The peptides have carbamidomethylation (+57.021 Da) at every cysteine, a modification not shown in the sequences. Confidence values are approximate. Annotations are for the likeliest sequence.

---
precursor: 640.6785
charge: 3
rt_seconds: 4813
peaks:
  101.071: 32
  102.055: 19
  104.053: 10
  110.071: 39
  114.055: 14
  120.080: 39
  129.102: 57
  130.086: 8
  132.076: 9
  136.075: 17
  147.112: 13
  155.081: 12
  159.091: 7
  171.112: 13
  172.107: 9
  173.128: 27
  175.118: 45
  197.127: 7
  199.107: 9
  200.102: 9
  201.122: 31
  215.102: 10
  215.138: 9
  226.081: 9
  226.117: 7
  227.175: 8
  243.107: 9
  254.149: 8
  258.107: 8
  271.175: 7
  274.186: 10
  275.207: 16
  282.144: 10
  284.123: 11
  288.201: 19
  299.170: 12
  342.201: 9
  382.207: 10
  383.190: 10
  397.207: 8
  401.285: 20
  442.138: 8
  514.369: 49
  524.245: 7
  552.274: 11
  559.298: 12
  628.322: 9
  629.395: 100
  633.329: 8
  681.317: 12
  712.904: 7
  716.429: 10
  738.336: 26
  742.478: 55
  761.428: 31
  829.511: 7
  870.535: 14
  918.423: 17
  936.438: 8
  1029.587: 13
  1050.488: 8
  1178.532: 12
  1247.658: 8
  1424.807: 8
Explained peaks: y1 = 175.12; y2 = 288.20; y3 = 401.29; y4 = 514.37; y5 = 629.40; y6 = 742.48; y7 = 870.54; b1 = 114.06; b2 = 215.10; b5 = 552.27; b6 = 681.32; b7 = 738.34; b9 = 936.44; b10 = 1050.49; b11 = 1178.53; y2-NH3 = 271.18; b3-H2O = 284.12; b4-H2O = 397.21; b9-H2O = 918.42; int GP = 155.08; int PT-CO = 171.11; int SL-CO = 173.13; int PT = 199.11; int SL = 201.12; int LL = 227.18; int NQ = 243.11; int LDL = 342.20; immonium Q = 101.07; immonium E = 102.06; immonium H = 110.07
Best match: (ac)-ATSLHEGPTNQLDLLIR
Estimated confidence: 99%
Elemental formula: C83H138N24O28
Calculated mass: 1919.0112 Da
Error: +1.3 ppm
Bonds covered: 13 of 16
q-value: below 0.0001
Organism: Homo sapiens
Order taken from the database: S3-H5, P8-T9
Probably co-isolated: QAVTPPGLQEAINDLVKK (3+, m/z 641.03): y1 = 147.11; b2 = 200.10; y2 = 275.21; b3 = 299.17; y6 = 716.43; y7 = 829.51; y9 = 1029.59; y13 = 1424.81

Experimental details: Taxon: Homo sapiens. Conditions of this sample: strain: HEK293T; material: cells, streptavidin pull-down of biotinylated proteins; treatment: biotin; dose: 500 µM biotin; time: 3 h biotin labelling; medium: DMEM with 10% fetal bovine serum. Enzymatic digestion was performed using trypsin. How were the spectra acquired? On LTQ Orbitrap Velos, using HCD.